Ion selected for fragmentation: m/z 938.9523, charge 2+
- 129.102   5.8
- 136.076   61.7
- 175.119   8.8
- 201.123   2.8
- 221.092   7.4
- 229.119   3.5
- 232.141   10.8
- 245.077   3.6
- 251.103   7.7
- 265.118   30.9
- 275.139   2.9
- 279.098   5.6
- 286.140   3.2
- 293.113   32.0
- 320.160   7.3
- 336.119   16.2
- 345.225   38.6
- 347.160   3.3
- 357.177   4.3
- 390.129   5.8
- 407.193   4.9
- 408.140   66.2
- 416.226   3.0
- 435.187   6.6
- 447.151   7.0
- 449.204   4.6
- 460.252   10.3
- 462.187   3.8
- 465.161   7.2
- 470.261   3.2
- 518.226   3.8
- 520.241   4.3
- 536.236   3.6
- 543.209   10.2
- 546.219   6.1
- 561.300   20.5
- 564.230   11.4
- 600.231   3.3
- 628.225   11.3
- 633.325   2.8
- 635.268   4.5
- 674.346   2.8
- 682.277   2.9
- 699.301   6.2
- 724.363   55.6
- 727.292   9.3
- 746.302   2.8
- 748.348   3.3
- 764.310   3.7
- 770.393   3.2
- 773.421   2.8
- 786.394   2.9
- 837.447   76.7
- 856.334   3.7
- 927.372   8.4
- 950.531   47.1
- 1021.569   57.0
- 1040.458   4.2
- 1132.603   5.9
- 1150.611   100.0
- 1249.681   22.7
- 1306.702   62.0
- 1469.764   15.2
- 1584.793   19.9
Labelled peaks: 175.12 is y1, 232.14 is y2, 345.23 is y3, 460.25 is y4, 561.30 is y5, 724.36 is y6, 837.45 is y7, 950.53 is y8, 1021.57 is y9, 1150.61 is y10, 1249.68 is y11, 1306.70 is y12, 1469.76 is y13, 1584.79 is y14, 293.11 is b2, 408.14 is b3, 628.23 is b5, 727.29 is b6, 856.33 is b7, 927.37 is b8, 1040.46 is b9, 1132.60 is y10-H2O, 390.13 is b3-H2O, 265.12 is a2, 600.23 is a5, 699.30 is a6, 201.12 is internal-VE-CO, 221.09 is internal-YG, 229.12 is internal-VE, 245.08 is internal-ED, 251.10 is internal-DY-CO, 279.10 is internal-DY, 286.14 is internal-GVE, 320.16 is internal-YGV, 336.12 is internal-DYG, 357.18 is internal-GVEA, 435.19 is internal-DYGV, 449.20 is internal-YGVE, 465.16 is internal-EDYG, 136.08 is imm(Y)
Peptide call: YEDYGVEAIIYTDIGR, probability 99%
PTMs: none | Molecular formula: C85H125N19O29 | Precursor error: +0.5 ppm | Explained intensity: 89% | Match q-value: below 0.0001 | Measured neutral mass: 1875.890 Da | Order not fixed by the main ion series: Y1-E2

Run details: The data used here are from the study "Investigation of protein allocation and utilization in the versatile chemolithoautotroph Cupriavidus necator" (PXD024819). Organism: Cupriavidus necator H16. Sample conditions: strain: H16 (DSM 428); genome: GCA_000009285.2; material: whole cells; setting: chemostat steady state; medium: minimal medium, ammonium limitation (fructose carbon source); dilution rate: 0.25 per hour. The protease here was trypsin. Acquired on Q Exactive HF with HCD.